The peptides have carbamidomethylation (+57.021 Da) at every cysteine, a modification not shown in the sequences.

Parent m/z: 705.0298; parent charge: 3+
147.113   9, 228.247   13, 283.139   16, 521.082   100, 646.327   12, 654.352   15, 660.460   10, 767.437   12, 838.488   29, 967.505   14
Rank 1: AM(+15.99)KGELPANAFEALDAHIAK
Assignment confidence: 90%
Molecular formula: C93H149N25O29S | Calculated monoisotopic mass: 2112.0674 Da | Precursor mass error: +0.1 ppm | Backbone bonds with an ion: 6 of 19 | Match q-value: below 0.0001 | Source protein: Transketolase (CCNA_03735, A0A0H3CFS6) | Organism: Caulobacter vibrioides | Precursor neutral mass: 2112.068 Da
Fragment annotation: y1 147.113, internal PAN 283.139, b6 646.327, y6 654.352, y7 767.437, y8 838.488, y9 967.505

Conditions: Sample source (organism): Caulobacter vibrioides. The sample: strain: NA1000 derivative; material: cells; extract: anti-FLAG co-immunoprecipitation after formaldehyde crosslinking. Digestion enzyme: trypsin. Instrument = Q Exactive Plus; fragmentation = HCD.